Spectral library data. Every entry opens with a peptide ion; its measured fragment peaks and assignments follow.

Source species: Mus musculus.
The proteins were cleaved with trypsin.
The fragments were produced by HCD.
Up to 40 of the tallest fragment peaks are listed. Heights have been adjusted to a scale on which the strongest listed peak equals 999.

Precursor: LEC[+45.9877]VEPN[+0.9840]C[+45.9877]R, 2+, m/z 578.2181
84.045	100	Imm-E-H2O
84.081	133	?
86.097	999	Imm-L/I
101.071	102	?
102.055	147	Imm-E
104.053	81	?
110.072	210	?
120.081	489	?
129.102	176	?
130.087	79	?
136.076	161	?
147.112	116	?
156.077	107	?
159.091	88	?
169.097	101	?
171.112	94	?
175.119	107	y1+
185.165	51	?
215.139	507	a2+
217.082	83	?
221.076	127	?
229.118	45	int VE
233.164	189	?
243.134	400	b2+
269.077	112	?
270.144	42	?
294.181	118	?
303.286	127	?
303.308	150	?
324.115	431	y2+
333.192	48	?
392.130	84	b3+
430.694	93	?
536.194	317	y4+
607.811	85	?
665.237	187	y5+
764.306	117	y6+
860.376	104	?
895.306	100	?
913.305	519	y7+
How sure: very strong